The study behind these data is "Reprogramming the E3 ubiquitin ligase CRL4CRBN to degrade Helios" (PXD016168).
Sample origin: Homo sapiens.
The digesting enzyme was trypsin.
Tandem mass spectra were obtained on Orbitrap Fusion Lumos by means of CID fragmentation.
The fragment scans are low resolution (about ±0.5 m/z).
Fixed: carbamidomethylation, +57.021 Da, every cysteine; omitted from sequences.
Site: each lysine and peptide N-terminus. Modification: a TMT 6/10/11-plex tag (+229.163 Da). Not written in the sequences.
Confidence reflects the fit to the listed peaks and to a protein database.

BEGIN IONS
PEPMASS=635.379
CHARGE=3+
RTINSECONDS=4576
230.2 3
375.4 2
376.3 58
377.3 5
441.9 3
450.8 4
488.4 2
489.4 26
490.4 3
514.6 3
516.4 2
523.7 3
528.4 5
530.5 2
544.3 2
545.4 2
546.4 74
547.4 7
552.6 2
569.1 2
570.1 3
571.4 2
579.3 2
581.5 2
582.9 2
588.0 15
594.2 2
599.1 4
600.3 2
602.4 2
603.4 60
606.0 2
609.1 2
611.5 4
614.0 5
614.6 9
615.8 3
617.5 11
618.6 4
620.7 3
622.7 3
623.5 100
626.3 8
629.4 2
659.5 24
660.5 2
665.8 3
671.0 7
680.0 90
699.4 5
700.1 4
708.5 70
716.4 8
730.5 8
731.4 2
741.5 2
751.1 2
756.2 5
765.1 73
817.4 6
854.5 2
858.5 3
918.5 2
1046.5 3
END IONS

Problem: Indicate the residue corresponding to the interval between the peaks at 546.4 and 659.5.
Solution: Gap 113.1: leucine or isoleucine (L/I), residue mass 113.1.

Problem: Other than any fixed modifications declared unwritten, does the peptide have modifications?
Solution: Nope.

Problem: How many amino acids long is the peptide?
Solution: Residue count: 14.

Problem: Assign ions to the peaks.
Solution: 376.3 = y1 | 489.4 = y2 | 546.4 = y3 | 659.5 = y4 | 730.5 = y5 | 858.5 = y6 | 516.4 = b3 | 603.4 = b4 | 716.4 = b5 | 817.4 = b6 | 918.5 = b7 | 1046.5 = b8 | 588.0 = b9^2+ | 623.5 = b10^2+ | 680.0 = b11^2+ | 708.5 = b12^2+ | 765.1 = b13^2+ | 528.4 = y3-H2O | 450.8 = b7-H2O^2+ | 614.6 = b10-H2O^2+ | 377.3 = y1 iso1 | 490.4 = y2 iso1 | 547.4 = y3 iso1 | 660.5 = y4 iso1 | 731.4 = y5 iso1

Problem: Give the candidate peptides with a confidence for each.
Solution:
* SQASLTTQQAIGLK - 99%

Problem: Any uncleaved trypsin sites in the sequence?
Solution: No missed cleavages.

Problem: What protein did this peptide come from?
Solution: DNA polymerase lambda (POLL, Q9UGP5), residues 365 to 378.

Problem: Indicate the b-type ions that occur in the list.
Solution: b3, b4, b5, b6, b7, b8, b9, b10, b11, b12 and b13.

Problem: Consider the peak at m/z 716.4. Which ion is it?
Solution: The identity of the m/z 716.4 peak is b5: the first 5 residues (SQASL), charge 1+.